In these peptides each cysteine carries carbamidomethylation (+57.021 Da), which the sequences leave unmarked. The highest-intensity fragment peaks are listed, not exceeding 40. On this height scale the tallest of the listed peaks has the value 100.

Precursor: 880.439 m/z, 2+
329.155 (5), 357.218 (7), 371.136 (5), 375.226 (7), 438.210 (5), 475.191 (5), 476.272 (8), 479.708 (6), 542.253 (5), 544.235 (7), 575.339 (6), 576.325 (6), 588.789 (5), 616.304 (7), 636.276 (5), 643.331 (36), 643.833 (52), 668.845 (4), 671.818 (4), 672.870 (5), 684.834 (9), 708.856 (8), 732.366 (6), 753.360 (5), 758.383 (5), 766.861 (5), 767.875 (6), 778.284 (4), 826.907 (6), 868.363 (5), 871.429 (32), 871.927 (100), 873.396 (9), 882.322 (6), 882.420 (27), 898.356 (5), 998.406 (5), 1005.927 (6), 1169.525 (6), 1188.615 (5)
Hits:
1. QVCAGNTHFAVVTVEK (prob. 90%)
PTMs: only the fixed ones
Elemental formula: C76H122N22O24S
Protein match: Serine/threonine-protein kinase Nek9 (NEK9, Q8TD19)
Protein positions: 373-388
Precursor neutral mass: 1758.863 Da
Residues whose order the peaks leave open: Q1-H8, F9-V11, V14-K16
Identified fragments: 357.218 [y3-H2O], 371.136 [b3-NH3], 375.226 [y3], 476.272 [y4], 575.339 [y5], 684.834 [b13-NH3(2+)], 868.363 [b8], 871.429 [parent-H2O(2+)], 871.927 [parent-NH3(2+)], 998.406 [b9-NH3]

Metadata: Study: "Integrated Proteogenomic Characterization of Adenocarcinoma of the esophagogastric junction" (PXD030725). Species: Homo sapiens. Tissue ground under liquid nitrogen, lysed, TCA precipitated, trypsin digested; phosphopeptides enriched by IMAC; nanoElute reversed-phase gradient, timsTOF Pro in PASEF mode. Conditions of this sample: material: esophagogastric junction tissue. The protease here was trypsin.